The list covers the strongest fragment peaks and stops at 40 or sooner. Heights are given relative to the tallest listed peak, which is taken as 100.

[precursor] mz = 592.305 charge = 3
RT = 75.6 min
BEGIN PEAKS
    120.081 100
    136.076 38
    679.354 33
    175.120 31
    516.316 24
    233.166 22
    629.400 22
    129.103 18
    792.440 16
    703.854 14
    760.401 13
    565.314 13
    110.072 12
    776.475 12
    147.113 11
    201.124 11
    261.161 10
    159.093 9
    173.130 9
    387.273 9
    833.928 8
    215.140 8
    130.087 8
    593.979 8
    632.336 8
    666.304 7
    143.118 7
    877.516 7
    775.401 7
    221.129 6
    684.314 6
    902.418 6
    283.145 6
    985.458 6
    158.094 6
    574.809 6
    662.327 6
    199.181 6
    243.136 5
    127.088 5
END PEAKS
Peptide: YFEELTSLLNYQVR (0.90)
Chemical formula: C82H123N19O25
Calculated monoisotopic mass: 1773.8938 Da
Intensity explained: 51%
Bond coverage: 4 of 13
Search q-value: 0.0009
Measured neutral mass: 1773.893 Da
Labelled peaks: 120.081 (Imm-F), 136.076 (Imm-Y), 679.354 (y5), 175.120 (y1), 792.440 (y6), 565.314 (y4), 201.124 (int. SL), 173.130 (int. SL-CO), 215.140 (int. LT), 775.401 (y6-NH3), 283.145 (a2), 158.094 (y1-NH3), 662.327 (y5-NH3), 243.136 (int. EL)

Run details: The protein sample was treated with trypsin for digestion. Fragmentation = HCD.